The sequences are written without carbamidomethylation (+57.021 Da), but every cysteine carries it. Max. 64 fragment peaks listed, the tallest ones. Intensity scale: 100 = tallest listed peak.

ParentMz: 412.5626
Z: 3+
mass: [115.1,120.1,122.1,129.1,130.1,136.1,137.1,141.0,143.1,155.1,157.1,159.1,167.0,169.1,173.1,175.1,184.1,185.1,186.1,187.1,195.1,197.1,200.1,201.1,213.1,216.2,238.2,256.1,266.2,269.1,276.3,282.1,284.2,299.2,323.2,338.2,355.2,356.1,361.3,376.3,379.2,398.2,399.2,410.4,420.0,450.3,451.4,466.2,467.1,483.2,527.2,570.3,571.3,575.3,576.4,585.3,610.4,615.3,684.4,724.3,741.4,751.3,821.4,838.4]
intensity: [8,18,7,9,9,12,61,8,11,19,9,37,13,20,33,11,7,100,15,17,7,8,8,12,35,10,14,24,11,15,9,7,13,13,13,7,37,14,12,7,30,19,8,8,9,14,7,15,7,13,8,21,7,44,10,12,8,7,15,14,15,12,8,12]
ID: VLANPGNSQVAR[Label:13C(6)15N(4)] (high)
PTMs: a heavy SILAC label on R12
Molecular formula: C45[13C]6H88N14[15N]4O17
Mass error: +0.2 ppm
Intensity explained: 39%
Bonds covered: 10 of 11
Neutral mass: 1234.666 Da
Order not shown by the fragments: V1-L2
Explained peaks:
m/z 185.1: y1
m/z 256.1: y2
m/z 355.2: y3
m/z 483.2: y4
m/z 570.3: y5
m/z 684.4: y6
m/z 741.4: y7
m/z 838.4: y8
m/z 420.0: y8^2+
m/z 213.1: b2
m/z 284.2: b3
m/z 398.2: b4
m/z 238.2: y2-H2O
m/z 338.2: y3-NH3
m/z 466.2: y4-NH3
m/z 724.3: y7-NH3
m/z 821.4: y8-NH3
m/z 195.1: b2-H2O
m/z 266.2: b3-H2O
m/z 571.3: y5 isotope

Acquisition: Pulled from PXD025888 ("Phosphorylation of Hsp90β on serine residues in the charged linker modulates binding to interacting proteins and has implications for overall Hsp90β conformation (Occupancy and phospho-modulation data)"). The specimen is from Homo sapiens. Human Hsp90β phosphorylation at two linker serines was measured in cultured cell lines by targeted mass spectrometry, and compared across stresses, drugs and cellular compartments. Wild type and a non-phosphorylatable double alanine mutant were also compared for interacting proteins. The measurements were made on Orbitrap Fusion. Fragment masses are of low resolution, good to about 0.5 m/z.